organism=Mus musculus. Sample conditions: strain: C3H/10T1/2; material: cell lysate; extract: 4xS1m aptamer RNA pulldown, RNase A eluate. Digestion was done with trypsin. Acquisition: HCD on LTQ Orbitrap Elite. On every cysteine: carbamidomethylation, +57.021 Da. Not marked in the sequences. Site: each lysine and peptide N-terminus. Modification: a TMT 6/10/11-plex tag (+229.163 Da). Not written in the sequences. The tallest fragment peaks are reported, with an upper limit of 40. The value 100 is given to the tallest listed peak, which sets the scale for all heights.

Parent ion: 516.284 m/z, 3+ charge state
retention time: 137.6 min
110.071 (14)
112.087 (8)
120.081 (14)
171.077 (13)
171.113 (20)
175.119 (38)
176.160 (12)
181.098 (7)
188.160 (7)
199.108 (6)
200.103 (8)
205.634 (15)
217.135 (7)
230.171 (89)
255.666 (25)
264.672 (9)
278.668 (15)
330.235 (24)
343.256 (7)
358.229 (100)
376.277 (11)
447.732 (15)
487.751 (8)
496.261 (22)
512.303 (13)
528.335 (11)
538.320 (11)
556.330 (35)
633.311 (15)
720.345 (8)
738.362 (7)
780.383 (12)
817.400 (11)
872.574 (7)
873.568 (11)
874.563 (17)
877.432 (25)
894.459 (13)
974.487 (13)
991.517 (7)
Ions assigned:
112.087,imm(R-17)
120.081,imm(F)
171.113,int PT-28
175.119,y1
181.098,int PT-18
199.108,int PT
230.171,cleaved tag
330.235,a1
358.229,b1
447.732,y7^2
487.751,y8-17^2
496.261,y8^2
528.335,a3
538.320,b3-18
556.330,b3
633.311,y5-17
720.345,int PFFGRD
780.383,y6-17
877.432,y7-17
894.459,y7
974.487,y8-17
991.517,y8
Assignment: QPTPPFFGRDR - high
Elemental formula: C68[13C]4H108N19[15N]O18
Calculated mass: 1545.8255 Da
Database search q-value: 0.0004
Neutral mass: 1545.830 Da